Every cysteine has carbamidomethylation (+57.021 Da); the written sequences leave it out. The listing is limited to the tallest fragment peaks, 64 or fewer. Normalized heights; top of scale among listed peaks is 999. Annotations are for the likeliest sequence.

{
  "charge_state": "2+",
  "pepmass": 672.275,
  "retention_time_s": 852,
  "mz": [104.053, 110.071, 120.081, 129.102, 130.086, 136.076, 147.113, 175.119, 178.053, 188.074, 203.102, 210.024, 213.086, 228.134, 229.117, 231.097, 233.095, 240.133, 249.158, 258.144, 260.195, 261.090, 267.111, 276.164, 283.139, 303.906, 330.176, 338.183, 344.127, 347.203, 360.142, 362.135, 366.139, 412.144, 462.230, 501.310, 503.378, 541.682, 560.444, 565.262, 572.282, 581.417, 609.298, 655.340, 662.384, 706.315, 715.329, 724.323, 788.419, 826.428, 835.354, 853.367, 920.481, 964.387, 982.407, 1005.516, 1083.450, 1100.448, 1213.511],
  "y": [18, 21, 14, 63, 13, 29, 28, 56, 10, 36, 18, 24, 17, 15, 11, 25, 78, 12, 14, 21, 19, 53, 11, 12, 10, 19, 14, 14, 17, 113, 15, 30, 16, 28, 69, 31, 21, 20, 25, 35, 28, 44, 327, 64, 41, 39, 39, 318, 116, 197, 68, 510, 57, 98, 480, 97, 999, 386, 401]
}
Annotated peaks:
imm M	104.053
imm F	120.081
y(1)	175.119
internal ET-CO	203.102
internal ET-H2O	213.086
internal ET	231.097
a(2)	233.095
b(2)	261.090
y(2)	276.164
y(3)-NH3	330.176
b(3)-H2O	344.127
y(3)	347.203
b(3)	362.135
y(4)	462.230
y(5)	609.298
y(6)-H2O	706.315
y(6)	724.323
y(7)-H2O	835.354
y(7)	853.367
y(8)	982.407
y(9)	1083.450
Matches:
1. METEEDFDATR, 0.99
Modified residues: none
Cleavages seen: 9 of 10
Protein match: Protein transport protein SEC23 (PPAR00522_LOCUS14094, A0A7S0V7B9)
Measured neutral mass: 1342.535 Da
Stretches of unproven order: M1-E2

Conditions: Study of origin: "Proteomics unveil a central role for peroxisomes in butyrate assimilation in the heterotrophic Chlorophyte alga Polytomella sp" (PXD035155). Species: Polytomella sp. SAG 198.80. Sample conditions: strain: SAG 198.80; material: cells; medium: HAP medium with acetate (1 gC/L); time: exponential growth phase. Proteins were proteolysed with trypsin. The experiment used Q Exactive HF as its mass spectrometer.